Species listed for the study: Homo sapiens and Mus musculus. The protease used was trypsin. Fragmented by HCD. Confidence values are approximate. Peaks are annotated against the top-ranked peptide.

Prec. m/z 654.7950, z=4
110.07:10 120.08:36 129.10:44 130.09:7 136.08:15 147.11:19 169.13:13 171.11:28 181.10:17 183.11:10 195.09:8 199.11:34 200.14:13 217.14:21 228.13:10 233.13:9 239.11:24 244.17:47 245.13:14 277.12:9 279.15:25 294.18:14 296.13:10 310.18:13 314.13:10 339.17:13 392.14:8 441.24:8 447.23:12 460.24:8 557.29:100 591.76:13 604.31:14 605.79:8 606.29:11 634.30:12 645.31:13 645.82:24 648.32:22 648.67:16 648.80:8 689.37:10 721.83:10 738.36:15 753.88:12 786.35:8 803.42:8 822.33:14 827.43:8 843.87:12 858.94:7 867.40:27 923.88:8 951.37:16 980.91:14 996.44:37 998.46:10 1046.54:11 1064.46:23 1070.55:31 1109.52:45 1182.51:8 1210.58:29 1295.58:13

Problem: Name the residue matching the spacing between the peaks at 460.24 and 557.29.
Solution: Delta = 97.05; match: proline (P) (residue mass 97.05).

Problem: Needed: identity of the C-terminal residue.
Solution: Lysine [K].

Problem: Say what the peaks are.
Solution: 147.11: y1, 244.17: y2, 460.24: y4, 557.29: y5, 279.15: y5(2+), 827.43: y8, 1182.51: b10, 591.76: b10(2+), 1295.58: b11, 721.83: b12(2+), 786.35: b13(2+), 843.87: b14(2+), 923.88: b16(2+), 980.91: b17(2+), 129.10: y1-H2O, 130.09: y1-NH3, 296.13: internal PSE-H2O, 314.13: internal PSE, 392.14: internal FED, 120.08: imm F, 136.08: imm Y

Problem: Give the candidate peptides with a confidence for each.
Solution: YKDSAQKDDMIFEDCGNVPSEPK
Reliability: 0.99

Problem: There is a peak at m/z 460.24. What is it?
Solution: Ion: y4. m/z: 460.24. Corresponds to the last 4 residues (SEPK), charge 1+.

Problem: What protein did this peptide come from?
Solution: Sodium/potassium-transporting ATPase subunit beta-1 (Atp1b1, P14094, Mus musculus), residues 112 to 134.